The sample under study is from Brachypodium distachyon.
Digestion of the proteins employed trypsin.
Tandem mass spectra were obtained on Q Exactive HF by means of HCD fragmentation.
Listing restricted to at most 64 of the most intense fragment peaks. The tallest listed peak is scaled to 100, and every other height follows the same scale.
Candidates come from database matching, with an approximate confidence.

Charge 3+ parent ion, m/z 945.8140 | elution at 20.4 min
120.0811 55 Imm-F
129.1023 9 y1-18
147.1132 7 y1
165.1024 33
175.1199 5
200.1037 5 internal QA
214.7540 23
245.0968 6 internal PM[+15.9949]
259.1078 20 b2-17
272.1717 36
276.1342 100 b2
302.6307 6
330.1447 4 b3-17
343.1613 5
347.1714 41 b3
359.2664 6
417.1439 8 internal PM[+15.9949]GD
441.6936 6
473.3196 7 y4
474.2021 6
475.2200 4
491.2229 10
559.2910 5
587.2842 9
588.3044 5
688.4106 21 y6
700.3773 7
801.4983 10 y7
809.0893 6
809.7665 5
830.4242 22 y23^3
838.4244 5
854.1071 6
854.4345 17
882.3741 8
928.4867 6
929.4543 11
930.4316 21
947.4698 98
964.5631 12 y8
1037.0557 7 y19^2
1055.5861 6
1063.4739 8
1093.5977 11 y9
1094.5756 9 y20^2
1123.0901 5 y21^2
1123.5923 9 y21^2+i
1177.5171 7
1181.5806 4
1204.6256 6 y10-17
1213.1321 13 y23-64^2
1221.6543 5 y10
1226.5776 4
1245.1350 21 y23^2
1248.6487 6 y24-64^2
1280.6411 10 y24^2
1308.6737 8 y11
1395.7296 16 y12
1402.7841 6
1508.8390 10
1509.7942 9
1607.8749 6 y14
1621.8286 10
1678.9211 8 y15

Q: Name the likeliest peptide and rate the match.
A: FQAPM[+15.9949]GDGTHVAVLSSQEYISQGLRK (99%)